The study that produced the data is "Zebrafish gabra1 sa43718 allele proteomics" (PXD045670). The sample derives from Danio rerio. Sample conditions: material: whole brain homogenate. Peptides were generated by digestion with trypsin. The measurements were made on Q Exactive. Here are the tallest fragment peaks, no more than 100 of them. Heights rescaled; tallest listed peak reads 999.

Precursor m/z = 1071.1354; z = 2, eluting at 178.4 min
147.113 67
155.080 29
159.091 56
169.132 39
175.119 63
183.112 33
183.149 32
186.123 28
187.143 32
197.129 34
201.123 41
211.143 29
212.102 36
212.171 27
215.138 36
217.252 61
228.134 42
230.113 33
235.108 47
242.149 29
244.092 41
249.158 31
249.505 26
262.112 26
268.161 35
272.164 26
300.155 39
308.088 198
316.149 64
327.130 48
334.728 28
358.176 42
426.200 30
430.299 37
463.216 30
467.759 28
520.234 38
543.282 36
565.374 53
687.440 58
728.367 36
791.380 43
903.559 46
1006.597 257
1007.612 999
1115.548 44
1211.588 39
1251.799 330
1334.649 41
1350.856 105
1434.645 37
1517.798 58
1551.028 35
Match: AYLDQTVVPILLQGLSVLAK (90%)
Elemental formula: C100H169N23O28
Bonds covered: 7 of 19
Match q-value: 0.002
Precursor neutral mass: 2140.256 Da
Peaks accounted for:
- 147.113: y1
- 201.123: y2-NH3
- 235.108: b2
- 430.299: y4
- 463.216: b4
- 520.234: int. YLDQ
- 687.440: y7
- 791.380: b7
- 1251.799: y12
- 1350.856: y13